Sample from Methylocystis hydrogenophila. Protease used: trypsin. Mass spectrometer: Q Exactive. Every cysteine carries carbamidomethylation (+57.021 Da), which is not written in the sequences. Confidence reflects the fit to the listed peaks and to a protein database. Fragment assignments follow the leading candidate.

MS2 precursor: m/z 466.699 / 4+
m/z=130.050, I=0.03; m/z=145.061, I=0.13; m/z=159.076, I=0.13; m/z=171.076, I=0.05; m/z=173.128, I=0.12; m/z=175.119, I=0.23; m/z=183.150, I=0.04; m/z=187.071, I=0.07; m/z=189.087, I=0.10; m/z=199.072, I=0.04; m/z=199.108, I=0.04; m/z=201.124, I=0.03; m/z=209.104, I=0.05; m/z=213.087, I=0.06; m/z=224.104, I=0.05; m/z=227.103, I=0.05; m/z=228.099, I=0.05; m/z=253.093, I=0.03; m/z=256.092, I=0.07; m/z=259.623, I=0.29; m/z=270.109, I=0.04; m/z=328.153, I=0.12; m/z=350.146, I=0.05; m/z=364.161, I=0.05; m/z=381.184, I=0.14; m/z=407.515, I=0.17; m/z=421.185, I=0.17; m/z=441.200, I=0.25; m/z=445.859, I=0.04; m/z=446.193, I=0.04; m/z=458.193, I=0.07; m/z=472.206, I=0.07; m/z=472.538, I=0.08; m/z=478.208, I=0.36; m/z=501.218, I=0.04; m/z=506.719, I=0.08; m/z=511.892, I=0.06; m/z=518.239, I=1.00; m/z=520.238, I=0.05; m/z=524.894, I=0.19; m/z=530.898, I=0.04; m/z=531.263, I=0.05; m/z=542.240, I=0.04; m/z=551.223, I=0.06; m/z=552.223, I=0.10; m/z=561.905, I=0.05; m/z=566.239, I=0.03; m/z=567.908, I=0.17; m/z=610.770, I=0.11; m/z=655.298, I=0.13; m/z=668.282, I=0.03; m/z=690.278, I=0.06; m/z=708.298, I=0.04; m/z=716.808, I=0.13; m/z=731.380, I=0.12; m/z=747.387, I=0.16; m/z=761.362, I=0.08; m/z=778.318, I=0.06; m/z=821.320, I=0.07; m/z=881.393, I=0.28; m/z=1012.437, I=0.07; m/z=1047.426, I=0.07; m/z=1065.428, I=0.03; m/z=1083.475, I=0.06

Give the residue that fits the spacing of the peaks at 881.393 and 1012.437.
The distance between the peaks is 131.044, which fits the residue mass of methionine (M), 131.040.

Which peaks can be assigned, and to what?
[(145.061, "b2"), (159.076, "internal-GT"), (175.119, "y1"), (187.071, "internal-EG"), (199.108, "internal-TP"), (209.104, "internal-HA"), (213.087, "internal-PD"), (227.103, "internal-PE"), (253.093, "internal-DH"), (256.092, "b3-H2O"), (259.623, "y4 2+"), (328.153, "y5 2+"), (350.146, "internal-PDH"), (364.161, "internal-PEH"), (407.515, "y10 3+"), (421.185, "y3"), (441.200, "y7 2+"), (445.859, "y11 3+"), (446.193, "y11 3+ iso1"), (478.208, "y12 3+"), (501.218, "y4-NH3"), (506.719, "y8 2+"), (511.892, "y13 3+"), (518.239, "y4"), (530.898, "y14 3+"), (542.240, "y9 2+"), (552.223, "internal-PDHAM"), (610.770, "y10 2+"), (655.298, "y5"), (668.282, "y11 2+"), (708.298, "y12-NH3 2+"), (716.808, "y12 2+"), (881.393, "y7"), (1012.437, "y8"), (1083.475, "y9")]

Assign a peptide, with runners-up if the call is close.
GSEGTPDHAMPEHPMDR (almost certain, 99%)

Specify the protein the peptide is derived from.
DUF4175 domain-containing protein (F7D13_17235, A0ABX6ERY9, Methylocystis rosea), residues 95 to 111.